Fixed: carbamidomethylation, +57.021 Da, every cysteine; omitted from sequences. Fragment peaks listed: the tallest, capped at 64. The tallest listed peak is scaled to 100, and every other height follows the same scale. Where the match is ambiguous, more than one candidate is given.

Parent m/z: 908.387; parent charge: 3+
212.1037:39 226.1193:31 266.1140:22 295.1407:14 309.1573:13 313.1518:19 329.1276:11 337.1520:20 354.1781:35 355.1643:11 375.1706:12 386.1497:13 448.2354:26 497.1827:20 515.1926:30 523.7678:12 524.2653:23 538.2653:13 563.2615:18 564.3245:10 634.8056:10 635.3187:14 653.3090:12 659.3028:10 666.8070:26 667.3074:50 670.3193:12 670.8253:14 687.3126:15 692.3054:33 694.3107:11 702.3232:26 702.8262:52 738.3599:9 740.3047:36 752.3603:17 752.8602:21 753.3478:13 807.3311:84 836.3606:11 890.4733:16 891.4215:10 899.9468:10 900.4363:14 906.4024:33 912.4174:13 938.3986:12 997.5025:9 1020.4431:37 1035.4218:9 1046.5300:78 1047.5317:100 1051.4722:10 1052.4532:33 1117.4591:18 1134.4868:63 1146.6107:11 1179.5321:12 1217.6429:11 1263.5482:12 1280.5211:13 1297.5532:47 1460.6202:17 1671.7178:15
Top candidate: EGPACPQPTNPNYYNNVDEDCLR (almost certain)
Modifications: only the fixed ones
Explained intensity: 54%
Bonds covered: 14 of 22
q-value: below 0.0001
Residues whose order the peaks leave open: E1-A4, P6-Q7, P8-T9, P11-N12, C21-R23
Assignments:
internal NP: 212.10
internal PQ: 226.12
b3-H2O: 266.11
internal PTN-H2O: 295.14
internal PTN: 313.15
internal PAC: 329.13
b4-H2O: 337.15
b4: 355.16
internal PNY: 375.17
internal CPQ: 386.15
y3: 448.24
b5-H2O: 497.18
b5: 515.19
internal PQPTN: 538.27
y4: 563.26
internal PQPTNP: 635.32
internal PTNPNY: 687.31
y5: 692.31
b7: 740.30
y6: 807.33
y13++: 836.36
y7: 906.40
b9: 938.40
y8: 1020.44
b10-NH3: 1035.42
b10: 1052.45
y9-NH3: 1117.46
y9: 1134.49
b12: 1263.55
y10-NH3: 1280.52
y10: 1297.55
y11: 1460.62
y13: 1671.72

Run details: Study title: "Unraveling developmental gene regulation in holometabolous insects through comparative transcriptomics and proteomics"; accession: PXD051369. This sample is of Bombyx mori origin. The sample: material: whole animal; time: pupa, day 3 post-pupation; stage: pupa. Enzyme: trypsin. For these measurements the instrument was Orbitrap Exploris 480 and fragmentation was done by HCD.